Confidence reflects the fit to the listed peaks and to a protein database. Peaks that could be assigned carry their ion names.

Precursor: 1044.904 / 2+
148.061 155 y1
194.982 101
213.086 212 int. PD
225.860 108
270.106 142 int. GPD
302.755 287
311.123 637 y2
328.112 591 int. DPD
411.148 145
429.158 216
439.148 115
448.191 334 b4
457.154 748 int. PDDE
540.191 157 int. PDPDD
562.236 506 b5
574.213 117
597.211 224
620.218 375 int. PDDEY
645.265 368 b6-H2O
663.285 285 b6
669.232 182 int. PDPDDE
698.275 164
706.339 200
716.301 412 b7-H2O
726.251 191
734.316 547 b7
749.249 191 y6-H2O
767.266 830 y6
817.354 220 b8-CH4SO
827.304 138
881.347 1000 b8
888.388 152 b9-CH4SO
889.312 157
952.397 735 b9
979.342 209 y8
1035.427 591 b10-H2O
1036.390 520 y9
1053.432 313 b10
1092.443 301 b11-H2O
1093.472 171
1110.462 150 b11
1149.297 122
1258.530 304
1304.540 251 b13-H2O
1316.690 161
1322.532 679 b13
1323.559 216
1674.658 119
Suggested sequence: [Gln->pyro-Glu]-QAHQNTAM[Oxidation]ATGPDPDDEYE
Reliability: near certain
Modified residues: cyclisation to pyroglutamate on the N-terminus and oxidation on M8 | Intensity explained: 78% | Source protein: ATP-dependent Clp protease ATP-binding subunit CLPT3, chloroplastic (CLPT3, A8ID95) | Location: 285-303 | Organism: Chlamydomonas reinhardtii | Observed mass: 2087.793 Da | Order taken from the database: Q1-Q4, P12-D13, P14-E17

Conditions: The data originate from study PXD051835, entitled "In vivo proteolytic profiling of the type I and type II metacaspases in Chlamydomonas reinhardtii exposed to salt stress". The sample was taken from Chlamydomonas reinhardtii. Recorded for this sample: material: cells; extract: N-terminal peptides enriched by strong cation exchange; mix: wild type (light label) and metacaspase mutant (heavy label). Protease: trypsin. Acquisition details: instrument Q Exactive HF, fragmentation HCD.